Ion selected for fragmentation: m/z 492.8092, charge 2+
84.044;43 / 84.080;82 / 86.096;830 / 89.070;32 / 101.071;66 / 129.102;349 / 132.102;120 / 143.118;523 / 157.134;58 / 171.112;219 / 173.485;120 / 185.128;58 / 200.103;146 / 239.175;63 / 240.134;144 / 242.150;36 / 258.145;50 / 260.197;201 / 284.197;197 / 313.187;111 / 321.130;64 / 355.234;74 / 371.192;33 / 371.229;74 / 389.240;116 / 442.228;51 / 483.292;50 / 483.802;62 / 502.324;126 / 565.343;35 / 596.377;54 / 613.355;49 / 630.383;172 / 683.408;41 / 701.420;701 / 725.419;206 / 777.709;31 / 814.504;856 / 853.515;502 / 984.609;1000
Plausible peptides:
  GLLAQLEKI: almost certain
Mods: none
Chemical formula: C45H81N11O13
Calculated monoisotopic mass: 983.6015 Da
Error: +2.3 ppm
Explained intensity: 91%
Bond coverage: 7 of 8
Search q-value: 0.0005
From protein: Cytosolic carboxypeptidase 1 (AGTPBP1, Q9UPW5)
Species: Homo sapiens
Neutral mass: 983.604 Da
Residues the ladder does not order: G1-L2
Peak labels: y1 at 132.102 | y2 at 260.197 | y3 at 389.240 | y4 at 502.324 | y5 at 630.383 | y6 at 701.420 | y7 at 814.504 | b2 at 171.112 | b3 at 284.197 | b4 at 355.234 | b5 at 483.292 | b6 at 596.377 | b7 at 725.419 | b8 at 853.515 | y3-H2O at 371.229 | y5-NH3 at 613.355 | y6-H2O at 683.408 | a2 at 143.118 | parent-H2O++ at 483.802 | parent at 984.609 | internal LA-CO at 157.134 | internal LA at 185.128 | internal AQ at 200.103 | internal EK-H2O at 240.134 | internal QL at 242.150 | internal EK at 258.145 | internal LAQ at 313.187 | internal QLE at 371.192 | internal AQLE at 442.228 | immonium E-H2O at 84.044 | immonium K-NH3 at 84.080 | immonium L/I at 86.096 | immonium Q at 101.071

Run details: The analysed material came from Homo sapiens. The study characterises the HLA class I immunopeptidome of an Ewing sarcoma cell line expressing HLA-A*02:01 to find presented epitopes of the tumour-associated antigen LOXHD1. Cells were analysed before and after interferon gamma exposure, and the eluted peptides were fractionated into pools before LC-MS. Experimental condition: run type: fraction series; strain: SK-N-MC expressing HLA-A*02:01; material: cells; health: Ewing sarcoma; treatment: untreated; extract: HLA class I peptides (bb7.2 immunoprecipitation); fraction: 9. Keep in mind that nobody digested this sample with a protease before measuring it. MS used: Orbitrap Fusion.